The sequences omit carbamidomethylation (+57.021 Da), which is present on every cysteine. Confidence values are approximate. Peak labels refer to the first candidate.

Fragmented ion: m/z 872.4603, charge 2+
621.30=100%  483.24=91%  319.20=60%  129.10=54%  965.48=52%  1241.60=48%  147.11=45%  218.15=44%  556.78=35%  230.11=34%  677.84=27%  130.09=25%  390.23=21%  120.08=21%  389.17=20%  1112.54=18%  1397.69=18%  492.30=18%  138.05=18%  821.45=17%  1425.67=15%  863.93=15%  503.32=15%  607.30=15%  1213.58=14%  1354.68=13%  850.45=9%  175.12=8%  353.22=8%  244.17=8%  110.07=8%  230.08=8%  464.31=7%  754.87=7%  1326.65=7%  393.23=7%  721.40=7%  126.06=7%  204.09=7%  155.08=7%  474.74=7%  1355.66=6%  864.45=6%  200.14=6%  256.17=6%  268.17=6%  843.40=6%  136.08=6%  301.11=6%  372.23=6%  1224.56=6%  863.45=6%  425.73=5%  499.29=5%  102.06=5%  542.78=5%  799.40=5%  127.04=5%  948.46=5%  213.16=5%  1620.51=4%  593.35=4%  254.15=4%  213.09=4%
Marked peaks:
* 147.11 = y1
* 218.15 = y2
* 319.20 = y3
* 390.23 = y4
* 503.32 = y5
* 256.17 = b2
* 393.23 = b3
* 492.30 = b4
* 593.35 = b5
* 721.40 = b6
* 850.45 = b7
* 425.73 = b7 2+
* 965.48 = b8
* 483.24 = b8 2+
* 1112.54 = b9
* 556.78 = b9 2+
* 1241.60 = b10
* 621.30 = b10 2+
* 1354.68 = b11
* 677.84 = b11 2+
* 799.40 = b14 2+
* 129.10 = y1-H2O
* 130.09 = y1-NH3
* 200.14 = y2-H2O
* 372.23 = y4-H2O
* 948.46 = b8-NH3
* 474.74 = b8-NH3 2+
* 1224.56 = b10-NH3
* 754.87 = b13-H2O 2+
* 464.31 = a4
* 863.45 = parent-H2O 2+
* 863.93 = parent-NH3 2+
* 230.11 = TQ internal
* 102.06 = immonium E
* 110.07 = immonium H
* 120.08 = immonium F
Call: RVHVTQEDFELATAK (90%)
Chemical formula: C76H122N22O25; Calculated monoisotopic mass: 1742.8951 Da; Precursor error: +6.2 ppm; Share of listed intensity explained: 77%; Bonds covered: 13 of 14; Taxon: Neurospora crassa; Precursor neutral mass: 1742.906 Da; Stretches of unproven order: R1-V2

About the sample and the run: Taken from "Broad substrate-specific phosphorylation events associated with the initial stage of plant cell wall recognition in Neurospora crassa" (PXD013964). Source organism: Neurospora crassa. Proteins were proteolysed with trypsin. The instrument in this experiment was Q Exactive.